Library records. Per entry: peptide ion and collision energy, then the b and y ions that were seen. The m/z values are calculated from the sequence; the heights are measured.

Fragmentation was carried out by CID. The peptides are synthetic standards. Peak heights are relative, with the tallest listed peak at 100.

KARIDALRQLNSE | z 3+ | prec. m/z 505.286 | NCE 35
148.060	4	y1+
235.092	24	y2+
292.679	14	b5++
349.135	6	y3+
373.693	2	y6++
384.740	6	b7++
430.235	2	y7++
462.219	4	y4+
462.791	10	b8++
465.754	2	y8++
469.325	14	b4+
526.820	8	b9++
583.362	51	b10++
584.352	12	b5+
590.278	4	y5+
640.383	100	b11++
655.389	4	b6+
657.860	4	y11++
683.899	63	b12++
693.378	20	y12++
746.379	4	y6+
930.500	4	y8+

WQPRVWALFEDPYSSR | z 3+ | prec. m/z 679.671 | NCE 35
305.153	4	y5++
315.145	10	b2+
349.183	2	y3+
362.667	3	y6++
427.188	3	y7++
462.746	3	b7++
500.722	8	y8++
512.246	4	y4+
519.288	16	b8++
557.264	6	y9++
592.822	22	b9++
609.299	34	y5+
657.343	31	b10++
667.367	5	b5+
714.857	35	b11++
724.326	29	y6+
763.383	2	b12++
813.407	1	y13++
853.447	28	b6+
861.934	100	y14++
888.431	2	b14++
924.484	7	b7+
925.963	4	y15++
1000.437	18	y8+
1037.568	9	b8+
1113.521	2	y9+
1184.636	3	b9+
1428.706	1	b11+

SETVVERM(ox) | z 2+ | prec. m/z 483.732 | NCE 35
166.053	11	y1+
217.082	35	b2+
318.130	23	b3+
322.154	16	y2+
375.694	26	y6++
417.198	38	b4+
451.197	57	y3+
516.266	18	b5+
550.265	100	y4+
645.309	11	b6+
649.334	26	y5+
750.381	79	y6+
801.410	21	b7+